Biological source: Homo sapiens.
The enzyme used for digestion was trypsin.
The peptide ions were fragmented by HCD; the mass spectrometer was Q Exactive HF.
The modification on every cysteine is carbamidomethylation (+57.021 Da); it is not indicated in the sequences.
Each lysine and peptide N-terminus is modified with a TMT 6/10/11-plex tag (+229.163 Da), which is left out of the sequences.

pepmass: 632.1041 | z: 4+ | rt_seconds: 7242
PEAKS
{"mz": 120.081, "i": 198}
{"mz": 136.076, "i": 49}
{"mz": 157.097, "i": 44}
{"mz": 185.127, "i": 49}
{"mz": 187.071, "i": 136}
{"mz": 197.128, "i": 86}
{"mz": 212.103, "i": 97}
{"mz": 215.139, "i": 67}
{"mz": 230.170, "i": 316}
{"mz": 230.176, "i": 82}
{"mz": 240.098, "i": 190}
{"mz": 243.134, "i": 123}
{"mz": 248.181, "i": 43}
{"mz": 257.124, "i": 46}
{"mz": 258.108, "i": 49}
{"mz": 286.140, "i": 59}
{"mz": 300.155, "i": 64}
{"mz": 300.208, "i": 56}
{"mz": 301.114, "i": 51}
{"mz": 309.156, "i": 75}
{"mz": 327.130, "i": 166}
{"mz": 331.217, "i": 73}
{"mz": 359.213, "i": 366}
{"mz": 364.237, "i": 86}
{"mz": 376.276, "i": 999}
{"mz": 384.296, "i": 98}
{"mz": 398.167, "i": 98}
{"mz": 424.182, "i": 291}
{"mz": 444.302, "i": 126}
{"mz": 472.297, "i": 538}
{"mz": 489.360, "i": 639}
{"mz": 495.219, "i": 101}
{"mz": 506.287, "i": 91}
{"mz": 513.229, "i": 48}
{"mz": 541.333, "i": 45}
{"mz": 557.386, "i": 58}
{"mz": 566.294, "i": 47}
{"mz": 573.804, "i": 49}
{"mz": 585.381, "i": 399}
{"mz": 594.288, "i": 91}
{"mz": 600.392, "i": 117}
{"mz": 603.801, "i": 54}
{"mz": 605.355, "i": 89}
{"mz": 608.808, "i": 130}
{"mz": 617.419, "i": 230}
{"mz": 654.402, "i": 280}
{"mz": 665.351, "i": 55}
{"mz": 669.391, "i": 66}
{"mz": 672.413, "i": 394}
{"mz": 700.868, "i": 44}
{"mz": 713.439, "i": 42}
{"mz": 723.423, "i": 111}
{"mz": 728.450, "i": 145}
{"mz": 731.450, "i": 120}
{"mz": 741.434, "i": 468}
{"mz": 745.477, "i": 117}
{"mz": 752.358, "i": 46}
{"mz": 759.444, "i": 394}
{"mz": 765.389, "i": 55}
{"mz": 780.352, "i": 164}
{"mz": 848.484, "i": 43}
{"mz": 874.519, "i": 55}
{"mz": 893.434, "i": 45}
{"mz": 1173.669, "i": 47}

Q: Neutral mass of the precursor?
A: 2524.387 Da, where the mass equals 4 times (m/z − 1.00728).

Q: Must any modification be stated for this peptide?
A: No modifications to list.

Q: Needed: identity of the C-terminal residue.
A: It is lysine (K).

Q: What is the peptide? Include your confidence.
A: EILSSPPNDAVGELEQQLK (confidence 99%)

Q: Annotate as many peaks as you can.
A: 157.097 is int VG; 187.071 is int DA; 212.103 is int PN; 215.139 is int EL-CO; 230.170 is intact tag; 240.098 is int EQ-H2O; 243.134 is int EL; 257.124 is int QQ; 258.108 is int EQ; 286.140 is int DAV; 300.155 is int GEL; 301.114 is int NDA; 309.156 is int PPN; 327.130 is int PND; 331.217 is a1; 359.213 is b1; 376.276 is y1; 398.167 is int PNDA; 424.182 is int PPND; 444.302 is a2; 472.297 is b2; 489.360 is y2; 495.219 is int PPNDA; 557.386 is a3; 585.381 is b3; 594.288 is int PPNDAV; 600.392 is y3-NH3; 617.419 is y3; 654.402 is b4-H2O; 672.413 is b4; 728.450 is y4-NH3; 731.450 is a5; 741.434 is b5-H2O; 745.477 is y4; 759.444 is b5; 874.519 is y5; 1173.669 is y8

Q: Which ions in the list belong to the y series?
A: y1, y2, y3, y4, y5 and y8.

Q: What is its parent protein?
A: Protein Hook homolog 1 (HOOK1, Q9UJC3), residues 163 to 181.